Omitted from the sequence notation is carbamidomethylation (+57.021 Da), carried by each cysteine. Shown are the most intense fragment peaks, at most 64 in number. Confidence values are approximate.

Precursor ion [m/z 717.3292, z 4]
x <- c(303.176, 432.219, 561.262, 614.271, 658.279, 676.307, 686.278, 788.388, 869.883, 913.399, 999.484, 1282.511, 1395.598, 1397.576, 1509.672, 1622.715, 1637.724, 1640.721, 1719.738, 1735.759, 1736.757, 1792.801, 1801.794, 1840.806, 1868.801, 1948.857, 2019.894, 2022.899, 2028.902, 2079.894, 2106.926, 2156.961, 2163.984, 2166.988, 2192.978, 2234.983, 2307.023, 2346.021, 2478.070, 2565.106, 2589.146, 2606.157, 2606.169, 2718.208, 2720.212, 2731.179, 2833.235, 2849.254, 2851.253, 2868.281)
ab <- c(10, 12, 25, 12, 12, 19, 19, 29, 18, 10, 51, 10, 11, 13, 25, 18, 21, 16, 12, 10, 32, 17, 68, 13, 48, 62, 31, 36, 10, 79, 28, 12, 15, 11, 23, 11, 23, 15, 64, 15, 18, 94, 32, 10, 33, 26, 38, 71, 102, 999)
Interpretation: FNKDQQSAFYEILNMPNLNEEQR with a potassium ion in place of a proton (+37.956 Da) (unlocalised)
Estimated confidence: possible, 40%
Annotated peaks: 303.18 y2, 432.22 y3, 561.26 y4, 614.27 y10-17^2, 658.28 y5-17, 788.39 y6, 999.48 y8, 1622.72 b13, 1637.72 y13, 1719.74 b14-17, 1736.76 b14

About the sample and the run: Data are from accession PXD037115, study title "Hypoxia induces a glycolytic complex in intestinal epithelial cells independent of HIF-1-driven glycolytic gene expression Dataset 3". The sample originates from Homo sapiens. Experimental condition: strain: Caco-2; material: cells. The proteins underwent trypsin digestion. Analysis was carried out on Q Exactive. Peaks come from MaxQuant's processed lists, in which most multiply charged fragments are given as 1+.